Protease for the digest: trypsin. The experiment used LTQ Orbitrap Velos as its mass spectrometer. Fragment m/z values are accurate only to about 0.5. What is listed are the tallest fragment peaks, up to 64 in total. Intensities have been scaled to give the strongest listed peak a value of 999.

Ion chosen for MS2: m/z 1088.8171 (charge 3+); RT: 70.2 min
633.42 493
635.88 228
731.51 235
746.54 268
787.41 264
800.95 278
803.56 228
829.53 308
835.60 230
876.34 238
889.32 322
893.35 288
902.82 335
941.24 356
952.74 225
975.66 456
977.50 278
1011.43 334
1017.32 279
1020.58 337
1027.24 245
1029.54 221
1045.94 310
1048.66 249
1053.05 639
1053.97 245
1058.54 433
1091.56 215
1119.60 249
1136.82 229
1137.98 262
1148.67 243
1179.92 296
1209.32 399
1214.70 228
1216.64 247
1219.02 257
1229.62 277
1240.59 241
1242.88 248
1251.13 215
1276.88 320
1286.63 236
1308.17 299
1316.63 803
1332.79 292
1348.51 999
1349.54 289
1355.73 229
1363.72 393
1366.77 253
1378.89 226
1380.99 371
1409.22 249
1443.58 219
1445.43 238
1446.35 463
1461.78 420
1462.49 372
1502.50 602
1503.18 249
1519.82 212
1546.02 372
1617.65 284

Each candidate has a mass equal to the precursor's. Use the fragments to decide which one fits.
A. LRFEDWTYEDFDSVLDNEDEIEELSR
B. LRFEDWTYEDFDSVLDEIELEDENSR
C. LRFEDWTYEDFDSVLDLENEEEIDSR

A: LRFEDWTYEDFDSVLDNEDEIEELSR. How many b and y ions match? 17 for A, 13 for B and 11 for C.

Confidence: 0.99
Assignments: {"633.42": "y5", "731.51": "y12²⁺", "746.54": "y6", "893.35": "b14-H2O²⁺", "902.82": "b14²⁺", "1119.60": "y9", "1137.98": "b18²⁺", "1209.32": "y20²⁺", "1240.59": "b9", "1251.13": "b20-H2O²⁺", "1316.63": "b21²⁺", "1348.51": "y11", "1349.54": "y11 M+1", "1355.73": "b10", "1380.99": "b22²⁺", "1443.58": "y12-H2O", "1461.78": "y12", "1502.50": "b24²⁺ or b11", "1546.02": "b25²⁺", "1617.65": "b12"}